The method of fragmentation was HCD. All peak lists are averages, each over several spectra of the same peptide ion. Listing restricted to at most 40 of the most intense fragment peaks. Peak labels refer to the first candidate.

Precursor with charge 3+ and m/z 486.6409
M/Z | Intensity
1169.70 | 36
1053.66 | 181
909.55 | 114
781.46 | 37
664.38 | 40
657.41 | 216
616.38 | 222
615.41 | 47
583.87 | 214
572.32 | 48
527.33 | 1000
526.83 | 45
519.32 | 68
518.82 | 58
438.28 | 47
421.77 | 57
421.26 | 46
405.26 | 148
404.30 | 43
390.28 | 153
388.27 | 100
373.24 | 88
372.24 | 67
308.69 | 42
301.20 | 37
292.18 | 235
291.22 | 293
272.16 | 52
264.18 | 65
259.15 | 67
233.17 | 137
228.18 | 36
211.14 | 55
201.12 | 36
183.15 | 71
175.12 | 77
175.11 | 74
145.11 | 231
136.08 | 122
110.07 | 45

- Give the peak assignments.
  527.33 is y8²⁺ | 291.22 is y1 | 292.18 is b1 | 145.11 is tag ion | 616.38 is y4 | 583.87 is y9²⁺ | 1053.66 is y8 | 390.28 is y2 | 405.26 is b2 | 183.15 is int(IP-CO) | 519.32 is y3 | 264.18 is a1 | 518.82 is y8-NH3²⁺ | 421.77 is b6²⁺ | 211.14 is int(IP) | 438.28 is int(PLAR) | 308.69 is y4²⁺ | 664.38 is int(PLARPE)

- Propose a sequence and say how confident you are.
  (itraq4)-FIPLARPEVK(itraq4) (prob. 0.99)

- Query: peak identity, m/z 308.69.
  m/z 308.69, ion y4²⁺, the last 4 residues (PEVK), charge 2+.

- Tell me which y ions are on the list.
  y1, y2, y3, y4, y8 and y9.

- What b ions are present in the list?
  b1, b2 and b6.